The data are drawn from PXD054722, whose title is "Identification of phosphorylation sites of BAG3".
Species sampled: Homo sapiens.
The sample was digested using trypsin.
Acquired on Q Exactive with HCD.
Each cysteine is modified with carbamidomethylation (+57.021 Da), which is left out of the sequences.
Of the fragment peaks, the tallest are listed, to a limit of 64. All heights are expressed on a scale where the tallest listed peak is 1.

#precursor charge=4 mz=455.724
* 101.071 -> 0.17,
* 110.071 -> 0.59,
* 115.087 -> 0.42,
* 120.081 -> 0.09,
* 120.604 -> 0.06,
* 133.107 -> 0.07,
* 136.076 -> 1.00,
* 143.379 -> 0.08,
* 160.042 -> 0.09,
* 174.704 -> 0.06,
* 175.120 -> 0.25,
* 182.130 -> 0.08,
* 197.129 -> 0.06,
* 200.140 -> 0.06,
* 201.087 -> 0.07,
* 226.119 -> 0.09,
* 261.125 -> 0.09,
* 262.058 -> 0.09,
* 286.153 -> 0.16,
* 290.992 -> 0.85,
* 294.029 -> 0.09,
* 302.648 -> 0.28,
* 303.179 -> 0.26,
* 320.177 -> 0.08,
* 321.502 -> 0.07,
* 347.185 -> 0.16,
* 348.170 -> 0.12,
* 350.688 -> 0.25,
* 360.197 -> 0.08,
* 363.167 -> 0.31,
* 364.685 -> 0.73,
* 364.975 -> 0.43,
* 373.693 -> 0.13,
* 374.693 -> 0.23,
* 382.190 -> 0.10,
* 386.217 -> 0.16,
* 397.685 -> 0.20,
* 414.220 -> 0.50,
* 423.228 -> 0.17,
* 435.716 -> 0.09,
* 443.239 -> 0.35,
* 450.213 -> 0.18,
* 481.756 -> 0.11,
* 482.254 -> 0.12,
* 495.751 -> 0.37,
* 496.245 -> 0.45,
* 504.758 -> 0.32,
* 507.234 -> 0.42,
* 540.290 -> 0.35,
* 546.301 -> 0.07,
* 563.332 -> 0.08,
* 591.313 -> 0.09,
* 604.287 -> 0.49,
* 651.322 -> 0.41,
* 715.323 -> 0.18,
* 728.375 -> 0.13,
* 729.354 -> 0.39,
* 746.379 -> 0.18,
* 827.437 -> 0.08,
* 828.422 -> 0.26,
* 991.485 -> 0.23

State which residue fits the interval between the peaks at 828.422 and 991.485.
That is a gap of 163.063, so it matches tyrosine (Y) (residue mass 163.063).

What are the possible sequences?
[-17.0265]-QVHPFHVYPQPGM[+15.9949]QR
Assignment confidence: 99%

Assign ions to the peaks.
101.071 Imm-Q, 110.071 Imm-H, 120.081 Imm-F, 136.076 Imm-Y, 175.120 y1+, 286.153 y2-NH3+, 302.648 y5++, 303.179 y2+, 320.177 a3+, 348.170 b3+, 360.197 int(VYP), 382.190 int(HPF), 386.217 y3-CH4SO+, 443.239 y4-CH4SO+, 450.213 y3+, 496.245 b8++, 507.234 y4+, 540.290 y5-CH4SO+, 604.287 y5+, 715.323 y6-NH3+, 729.354 b6+, 828.422 b7+, 991.485 b8+